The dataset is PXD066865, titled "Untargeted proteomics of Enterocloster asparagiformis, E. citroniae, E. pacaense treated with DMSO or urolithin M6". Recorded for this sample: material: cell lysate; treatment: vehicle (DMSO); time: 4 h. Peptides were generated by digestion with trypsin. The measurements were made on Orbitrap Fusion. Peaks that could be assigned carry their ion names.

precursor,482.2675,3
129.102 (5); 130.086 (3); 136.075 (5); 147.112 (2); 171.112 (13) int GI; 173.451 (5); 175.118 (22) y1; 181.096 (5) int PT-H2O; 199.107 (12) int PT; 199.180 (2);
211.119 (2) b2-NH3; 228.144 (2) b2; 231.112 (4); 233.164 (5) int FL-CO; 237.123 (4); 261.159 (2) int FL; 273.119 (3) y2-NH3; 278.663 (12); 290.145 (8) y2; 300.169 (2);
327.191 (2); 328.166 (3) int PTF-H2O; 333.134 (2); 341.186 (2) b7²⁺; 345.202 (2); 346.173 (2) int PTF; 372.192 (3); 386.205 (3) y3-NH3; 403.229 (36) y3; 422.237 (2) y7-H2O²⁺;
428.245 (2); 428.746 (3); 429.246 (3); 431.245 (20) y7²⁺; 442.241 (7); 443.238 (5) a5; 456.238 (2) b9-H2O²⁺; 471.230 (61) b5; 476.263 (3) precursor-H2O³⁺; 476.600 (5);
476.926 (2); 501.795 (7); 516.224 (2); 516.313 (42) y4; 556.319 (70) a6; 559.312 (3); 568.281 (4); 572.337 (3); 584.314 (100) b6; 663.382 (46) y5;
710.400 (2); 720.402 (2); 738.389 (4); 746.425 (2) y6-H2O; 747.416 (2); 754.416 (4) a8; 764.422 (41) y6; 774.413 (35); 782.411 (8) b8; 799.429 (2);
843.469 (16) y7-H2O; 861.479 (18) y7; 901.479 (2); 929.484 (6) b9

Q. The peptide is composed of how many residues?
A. Residue count: 13.

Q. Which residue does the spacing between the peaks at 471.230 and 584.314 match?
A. The gap amounts to 113.084; the matching residue is leucine or isoleucine (L/I) at residue mass 113.084.

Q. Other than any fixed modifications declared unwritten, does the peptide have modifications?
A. No, none to report.

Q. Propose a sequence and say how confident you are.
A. ARDAGIPTFLIDR
Posterior probability: 99%